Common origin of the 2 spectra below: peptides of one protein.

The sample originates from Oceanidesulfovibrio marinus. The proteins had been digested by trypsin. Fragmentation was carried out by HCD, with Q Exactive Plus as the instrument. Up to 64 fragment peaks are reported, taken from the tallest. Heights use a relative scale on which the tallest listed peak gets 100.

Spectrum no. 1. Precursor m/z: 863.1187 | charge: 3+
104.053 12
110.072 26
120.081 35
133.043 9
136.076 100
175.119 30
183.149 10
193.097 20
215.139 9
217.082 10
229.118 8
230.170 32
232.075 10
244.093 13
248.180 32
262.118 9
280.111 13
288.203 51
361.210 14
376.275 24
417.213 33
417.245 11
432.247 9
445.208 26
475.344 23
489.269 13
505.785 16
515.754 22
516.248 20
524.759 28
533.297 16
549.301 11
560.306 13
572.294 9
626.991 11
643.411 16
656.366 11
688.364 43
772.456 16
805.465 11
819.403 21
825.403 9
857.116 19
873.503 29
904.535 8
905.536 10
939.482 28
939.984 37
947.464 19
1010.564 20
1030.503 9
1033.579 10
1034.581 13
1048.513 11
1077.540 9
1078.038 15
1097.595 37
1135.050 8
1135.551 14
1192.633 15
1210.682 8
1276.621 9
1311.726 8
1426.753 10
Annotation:
| m/z | ion |
|---|---|
| 175.119 | y1 |
| 288.203 | y2 |
| 417.245 | y3 |
| 643.411 | y5 |
| 772.456 | y6 |
| 873.503 | y7 |
| 1010.564 | y8 |
| 505.785 | y8++ |
| 1097.595 | y9 |
| 549.301 | y9++ |
| 1210.682 | y10 |
| 1311.726 | y11 |
| 656.366 | y11++ |
| 1426.753 | y12 |
| 361.210 | b1 |
| 489.269 | b2 |
| 560.306 | b3 |
| 688.364 | b4 |
| 819.403 | b5 |
| 947.464 | b6 |
| 1048.513 | b7 |
| 1276.621 | b9 |
| 1030.503 | b7-H2O |
| 1077.540 | b17-NH3++ |
| 857.116 | p-H2O+++ |
| 215.139 | int. TL |
| 217.082 | int. DT |
| 229.118 | int. LD |
| 104.053 | M immonium |
| 110.072 | H immonium |
| 230.170 | cleaved tag |
| 1078.038 | b17-NH3++ isotope |
ID: [TMT6plex]-MQAQMQTLDTLSHTELIELR
Estimated confidence: 0.99
Alternatives: none found

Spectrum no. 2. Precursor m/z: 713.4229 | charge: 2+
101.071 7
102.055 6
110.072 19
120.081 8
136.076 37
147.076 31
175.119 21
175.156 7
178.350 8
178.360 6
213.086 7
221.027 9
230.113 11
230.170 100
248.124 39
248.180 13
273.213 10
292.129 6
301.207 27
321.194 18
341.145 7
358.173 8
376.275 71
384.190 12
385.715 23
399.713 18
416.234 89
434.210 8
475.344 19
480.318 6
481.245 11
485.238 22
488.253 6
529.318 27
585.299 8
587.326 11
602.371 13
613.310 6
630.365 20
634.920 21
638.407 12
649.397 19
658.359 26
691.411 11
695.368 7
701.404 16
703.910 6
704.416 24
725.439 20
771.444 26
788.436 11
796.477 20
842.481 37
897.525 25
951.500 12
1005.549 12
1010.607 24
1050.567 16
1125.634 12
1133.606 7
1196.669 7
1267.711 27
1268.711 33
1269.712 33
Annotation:
| m/z | ion |
|---|---|
| 376.275 | y1 |
| 475.344 | y2 |
| 638.407 | y3 |
| 725.439 | y4 |
| 796.477 | y5 |
| 897.525 | y6 |
| 1010.607 | y7 |
| 1125.634 | y8 |
| 301.207 | b1 |
| 416.234 | b2 |
| 529.318 | b3 |
| 630.365 | b4 |
| 701.404 | b5 |
| 788.436 | b6 |
| 951.500 | b7 |
| 1050.567 | b8 |
| 273.213 | a1 |
| 602.371 | a4 |
| 704.416 | p-H2O++ |
| 136.076 | Y immonium |
| 230.170 | cleaved tag |
ID: [TMT6plex]-ADITASYVK[TMT6plex]
Estimated confidence: 0.99
Alternatives: none found

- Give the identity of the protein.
  Molybdenum-pterin-binding protein (DQK91_11315, A0A6P1ZGM8).

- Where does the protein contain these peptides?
  MQAQMQTLDTLSHTELIELR (1-20), ADITASYVK (221-229).

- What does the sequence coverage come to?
  Out of 387 residues, 29; that is 7%.